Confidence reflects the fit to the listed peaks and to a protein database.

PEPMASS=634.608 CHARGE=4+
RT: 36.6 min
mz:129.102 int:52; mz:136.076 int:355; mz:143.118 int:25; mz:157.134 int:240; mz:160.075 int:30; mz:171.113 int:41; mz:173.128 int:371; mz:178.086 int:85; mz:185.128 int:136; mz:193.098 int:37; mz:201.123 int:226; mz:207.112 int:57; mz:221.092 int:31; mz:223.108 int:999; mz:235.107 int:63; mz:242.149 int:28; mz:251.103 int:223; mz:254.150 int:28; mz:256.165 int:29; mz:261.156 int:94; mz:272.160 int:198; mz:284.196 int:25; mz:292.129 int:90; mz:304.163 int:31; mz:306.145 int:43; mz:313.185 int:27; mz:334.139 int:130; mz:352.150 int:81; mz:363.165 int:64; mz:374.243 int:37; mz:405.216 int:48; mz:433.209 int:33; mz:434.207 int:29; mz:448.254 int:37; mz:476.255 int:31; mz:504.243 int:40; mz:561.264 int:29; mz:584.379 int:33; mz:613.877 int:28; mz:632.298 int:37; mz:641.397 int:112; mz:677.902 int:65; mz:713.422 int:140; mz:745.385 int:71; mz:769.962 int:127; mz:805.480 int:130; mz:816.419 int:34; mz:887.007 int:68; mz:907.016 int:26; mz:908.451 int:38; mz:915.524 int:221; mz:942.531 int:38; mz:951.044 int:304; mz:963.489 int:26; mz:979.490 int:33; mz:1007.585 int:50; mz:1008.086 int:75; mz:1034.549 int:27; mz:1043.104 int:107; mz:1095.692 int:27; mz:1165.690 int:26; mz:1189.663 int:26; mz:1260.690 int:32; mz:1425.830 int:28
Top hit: SYTVAIAGYALAQMGRLKGPLLNK (near certain)
Bonds covered: 17 of 23; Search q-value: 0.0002; Observed mass: 2534.403 Da; Residues whose order the peaks leave open: S1-Y2, G15-K18, P20-L21, N23-K24
Matched peaks: y(1)-H2O = 129.10; immonium Y = 136.08; int(VA-CO) = 143.12; int(AI-CO) = 157.13; int(VA) = 171.11; int(TV-CO) = 173.13; int(AI) = 185.13; int(GY-CO) = 193.10; int(TV) = 201.12; int(YA-CO) = 207.11; int(GY) = 221.09; a(2) = 223.11; int(YA) = 235.11; int(IAG) = 242.15; b(2) = 251.10; int(TVA-H2O) = 254.15; int(AIA) = 256.17; y(2) = 261.16; int(TVA) = 272.16; int(VAI) = 284.20; int(AGY) = 292.13; int(LAQ) = 313.19; b(3)-H2O = 334.14; b(3) = 352.15; int(AGYA) = 363.17; y(3) = 374.24; int(IAGY) = 405.22; b(4)-H2O = 433.21; b(5)-H2O = 504.24; y(5) = 584.38; y(11)++ = 613.88; y(6) = 641.40; y(12)++ = 677.90; y(13)++ = 713.42; b(8)-H2O = 745.39; y(14)++ = 769.96; y(15)++ = 805.48; y(16)++ = 887.01; y(17)-NH3++ = 907.02; b(9)-H2O = 908.45; y(17)++ = 915.52; y(18)-NH3++ = 942.53; y(18)++ = 951.04; b(10)-H2O = 979.49; y(19)++ = 1007.59; y(19)++ 13C = 1008.09; y(20)++ = 1043.10; y(10) = 1095.69; y(13) = 1425.83

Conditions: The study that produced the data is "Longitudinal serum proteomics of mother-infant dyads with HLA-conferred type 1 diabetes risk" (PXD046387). Derived from Homo sapiens. Sample conditions: material: serum; clinical group: HLA-conferred type 1 diabetes risk; time: time of delivery. The digestion used trypsin. Acquisition details: instrument Q Exactive HF, fragmentation HCD.